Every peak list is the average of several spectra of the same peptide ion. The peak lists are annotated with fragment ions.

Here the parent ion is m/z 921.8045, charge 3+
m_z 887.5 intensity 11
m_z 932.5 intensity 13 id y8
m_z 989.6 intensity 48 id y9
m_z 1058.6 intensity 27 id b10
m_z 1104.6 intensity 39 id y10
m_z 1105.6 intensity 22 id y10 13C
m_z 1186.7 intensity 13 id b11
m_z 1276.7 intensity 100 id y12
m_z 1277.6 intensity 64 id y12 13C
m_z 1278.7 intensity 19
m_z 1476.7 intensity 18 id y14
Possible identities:
#1 KL[+6.0201]PEDTPVTAQTSIGDN[+0.9840]GEIVESTVR (confidence 90%)
PTMs: a heavy SILAC label on L2 and deamidation on N17
Molecular formula: C110[13C]6H193N31O46
Calculated mass: 2762.3917 Da
Explained intensity: 92%
Bonds covered: 7 of 25
From protein: Glucans biosynthesis protein G (mdoG, P33136)
Species: Escherichia coli
Stretches of unproven order: K1-A10, S13-I14, G15-D16, E19-R26

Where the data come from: Sample organism: Escherichia coli. Method used for fragmentation: HCD. Expect fragment mass errors of up to 0.5 m/z.